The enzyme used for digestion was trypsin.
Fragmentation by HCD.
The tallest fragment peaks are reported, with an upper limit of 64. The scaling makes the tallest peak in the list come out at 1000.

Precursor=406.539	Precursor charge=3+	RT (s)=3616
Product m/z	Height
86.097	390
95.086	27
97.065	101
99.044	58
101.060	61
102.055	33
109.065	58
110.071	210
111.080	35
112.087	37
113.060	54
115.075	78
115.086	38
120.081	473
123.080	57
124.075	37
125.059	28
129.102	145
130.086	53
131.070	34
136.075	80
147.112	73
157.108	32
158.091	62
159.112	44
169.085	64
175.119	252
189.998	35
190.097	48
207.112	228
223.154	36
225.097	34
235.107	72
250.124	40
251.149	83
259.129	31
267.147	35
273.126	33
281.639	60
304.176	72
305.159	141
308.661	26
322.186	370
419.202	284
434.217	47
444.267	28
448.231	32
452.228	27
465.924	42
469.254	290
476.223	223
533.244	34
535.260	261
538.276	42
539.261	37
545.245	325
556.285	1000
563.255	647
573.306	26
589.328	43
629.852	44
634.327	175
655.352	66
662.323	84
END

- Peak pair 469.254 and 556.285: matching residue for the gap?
  For a gap of 87.031, the match is serine (S), with residue mass 87.032.

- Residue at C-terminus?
  It is arginine (R).

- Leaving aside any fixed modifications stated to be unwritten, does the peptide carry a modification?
  Yes, report deamidation on N3.

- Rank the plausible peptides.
  RFN(+0.98)GSVSFFR - 0.99

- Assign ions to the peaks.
  112.087 (imm R-NH3), 120.081 (imm F), 157.108 (y1-H2O), 158.091 (y1-NH3), 175.119 (y1), 207.112 (internal SF-CO), 235.107 (internal SF), 273.126 (b5-H2O++), 304.176 (b2), 305.159 (y2-NH3), 322.186 (y2), 419.202 (b3), 448.231 (a4), 452.228 (y3-NH3), 469.254 (y3), 476.223 (b4), 535.260 (a5), 538.276 (y4-H2O), 539.261 (y4-NH3), 545.245 (b5-H2O), 556.285 (y4), 563.255 (b5), 634.327 (a6), 655.352 (y5), 662.323 (b6)